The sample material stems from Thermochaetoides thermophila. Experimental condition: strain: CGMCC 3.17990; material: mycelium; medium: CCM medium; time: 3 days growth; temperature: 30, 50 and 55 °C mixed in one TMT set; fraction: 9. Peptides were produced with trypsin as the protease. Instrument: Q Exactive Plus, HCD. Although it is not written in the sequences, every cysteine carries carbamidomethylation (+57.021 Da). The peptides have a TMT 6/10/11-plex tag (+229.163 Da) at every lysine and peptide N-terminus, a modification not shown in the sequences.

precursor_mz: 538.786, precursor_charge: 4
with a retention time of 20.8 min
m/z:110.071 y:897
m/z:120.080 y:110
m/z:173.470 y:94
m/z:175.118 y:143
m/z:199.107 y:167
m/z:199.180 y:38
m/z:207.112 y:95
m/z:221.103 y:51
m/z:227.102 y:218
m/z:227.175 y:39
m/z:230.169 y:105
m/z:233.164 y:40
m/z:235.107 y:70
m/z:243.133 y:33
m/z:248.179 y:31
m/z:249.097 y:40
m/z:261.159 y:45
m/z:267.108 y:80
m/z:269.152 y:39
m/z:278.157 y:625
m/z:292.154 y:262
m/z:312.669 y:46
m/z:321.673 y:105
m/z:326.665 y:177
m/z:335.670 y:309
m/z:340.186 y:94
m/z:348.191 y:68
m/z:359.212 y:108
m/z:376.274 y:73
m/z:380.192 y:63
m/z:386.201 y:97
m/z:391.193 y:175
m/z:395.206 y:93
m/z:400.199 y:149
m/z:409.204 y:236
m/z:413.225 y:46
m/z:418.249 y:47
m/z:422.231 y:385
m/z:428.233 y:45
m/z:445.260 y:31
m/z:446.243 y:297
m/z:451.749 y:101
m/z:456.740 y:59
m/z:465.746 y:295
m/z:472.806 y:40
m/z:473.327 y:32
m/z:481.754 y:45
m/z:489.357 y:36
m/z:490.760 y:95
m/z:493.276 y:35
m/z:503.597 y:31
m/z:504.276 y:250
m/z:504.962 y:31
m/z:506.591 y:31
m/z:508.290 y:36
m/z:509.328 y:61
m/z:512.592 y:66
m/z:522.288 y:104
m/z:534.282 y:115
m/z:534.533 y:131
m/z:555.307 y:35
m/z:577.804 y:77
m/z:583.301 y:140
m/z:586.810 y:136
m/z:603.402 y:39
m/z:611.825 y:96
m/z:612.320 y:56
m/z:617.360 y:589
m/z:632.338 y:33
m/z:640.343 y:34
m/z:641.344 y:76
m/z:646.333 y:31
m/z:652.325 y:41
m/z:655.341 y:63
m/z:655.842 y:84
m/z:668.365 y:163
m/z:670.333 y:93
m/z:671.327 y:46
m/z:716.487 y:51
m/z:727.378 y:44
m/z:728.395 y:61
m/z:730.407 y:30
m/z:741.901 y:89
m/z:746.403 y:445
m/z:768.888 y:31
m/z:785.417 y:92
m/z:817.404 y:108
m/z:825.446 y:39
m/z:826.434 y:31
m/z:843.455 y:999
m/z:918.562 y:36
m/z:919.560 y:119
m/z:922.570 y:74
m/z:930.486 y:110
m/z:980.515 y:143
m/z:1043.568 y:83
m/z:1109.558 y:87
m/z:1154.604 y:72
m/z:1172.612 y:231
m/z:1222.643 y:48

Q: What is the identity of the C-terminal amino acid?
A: Arginine [R].

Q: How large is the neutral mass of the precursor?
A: A neutral mass of 2151.115 Da follows from (m/z − 1.00728) × 4.

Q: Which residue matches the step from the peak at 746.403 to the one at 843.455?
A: Observed 97.052, residue mass 97.053, matched to proline (P).

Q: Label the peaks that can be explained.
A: 175.118 = y1 +R; 391.193 = y3 +SE; 504.276 = y4 +L; 617.360 = y5 +L; 746.403 = y6 +E; 843.455 = y7 +P; 422.231 = y7^2; 980.515 = y8 +H; 490.760 = y8^2; 1109.558 = y9 +E; 1222.643 = y10 +L; 611.825 = y10^2; 668.365 = y11^2 +L; 741.901 = y12^2 +F; 785.417 = y13^2 +S; 359.212 = b1 +E; 446.243 = b2 +S; 583.301 = b3 +H; 292.154 = b3^2; 670.333 = b4 +S; 335.670 = b4^2; 817.404 = b5 +F; 409.204 = b5^2; 930.486 = b6 +L; 465.746 = b6^2; 1043.568 = b7 +L; 522.288 = b7^2; 1172.612 = b8 +E; 586.810 = b8^2; 655.341 = b9^2 +H; 512.592 = b11^3 +PE; 728.395 = y6-H2O; 825.446 = y7-H2O; 826.434 = y7-NH3; 413.225 = y7-H2O^2; 481.754 = y8-H2O^2; 428.233 = b2-H2O; 652.325 = b4-H2O; 326.665 = b4-H2O^2; 400.199 = b5-H2O^2; 456.740 = b6-H2O^2; 1154.604 = b8-H2O; 577.804 = b8-H2O^2; 646.333 = b9-H2O^2; 418.249 = a2; 555.307 = a3; 534.282 = p-H2O^4; 534.533 = p-NH3^4; 199.107 = internal PE-CO; 199.180 = internal LL-CO; 207.112 = internal SF-CO; 227.102 = internal PE; 227.175 = internal LL; 233.164 = internal FL-CO; 235.107 = internal SF; 243.133 = internal LE; 249.097 = internal EH-H2O; 261.159 = internal FL; 267.108 = internal EH; 340.186 = internal PEL; 348.191 = internal SFL; 380.192 = internal LEH; 493.276 = internal LLEH; 110.071 = imm. H; 120.080 = imm. F; 230.169 = intact tag; 655.842 = b9^2 isotope

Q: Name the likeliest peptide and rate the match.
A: ESHSFLLEHPELLSER, probability 99%

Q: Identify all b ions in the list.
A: b1, b2, b3, b4, b5, b6, b7, b8, b9 and b11.

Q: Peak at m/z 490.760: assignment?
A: The signal at m/z 490.760 is annotated y8^2: the last 8 residues (HPELLSER), charge 2+.

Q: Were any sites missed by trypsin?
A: No.